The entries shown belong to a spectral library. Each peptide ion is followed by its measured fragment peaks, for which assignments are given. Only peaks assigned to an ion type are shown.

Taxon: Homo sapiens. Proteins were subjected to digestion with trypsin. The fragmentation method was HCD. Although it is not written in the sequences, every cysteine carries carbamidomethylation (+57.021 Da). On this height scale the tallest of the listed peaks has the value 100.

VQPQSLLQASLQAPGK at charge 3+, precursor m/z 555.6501
204.134	14	y2
211.108	20	b2-NH3
226.118	36	QP internal
228.134	56	b2
242.150	16	LQ internal
295.140	13	PQS-H2O internal
301.187	100	y3
313.150	23	PQS internal
372.224	39	y4
426.234	18	PQSL internal
441.247	18	y9-H2O 2+
483.258	12	y5-NH3
500.283	22	y5
539.320	14	PQSLL internal
613.367	24	y6
635.351	16	b6-H2O
653.361	40	b6
667.373	14	PQSLLQ internal
700.398	51	y7
719.404	16	y14 2+
766.443	14	b7
771.434	58	y8
882.467	19	y9-NH3
899.496	19	y9
Chance of being right: 99%

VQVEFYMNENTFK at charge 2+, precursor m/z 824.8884
120.081	26	Imm-F
129.102	11	y1-H2O
136.076	21	Imm-Y
147.113	12	y1
211.107	13	b2-NH3
228.134	100	b2
229.118	8	VE internal
327.202	12	b3
395.228	7	y3
509.271	9	y4
752.363	22	y6
883.397	28	y7
1046.462	30	y8
1193.531	22	y9
1194.531	28	y9 13C
1322.574	31	y10
1421.650	37	y11
Chance of being right: 99%

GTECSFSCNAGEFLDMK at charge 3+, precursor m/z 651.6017
102.055	42	Imm-E
120.081	87	Imm-F
129.066	10	AG internal
129.103	41	y1-H2O
130.087	22	y1-NH3
131.082	21	a2
133.043	40	Imm-C(cam)
141.066	32	b2-H2O
147.113	51	y1
159.077	28	b2
187.072	13	GE internal
207.113	13	SF-CO internal
235.109	12	SF internal
248.071	24	CS internal
270.109	26	b3-H2O
275.081	24	CN internal
278.154	74	y2
290.082	15	EC internal
362.112	10	SCN internal
376.187	23	FLD internal
393.181	45	y3
433.151	14	SCNA internal
506.264	23	y4
653.334	61	y5
664.235	13	b6-H2O
782.376	22	y6
839.399	100	y7
910.434	29	y8
1024.484	19	y9
Chance of being right: 99%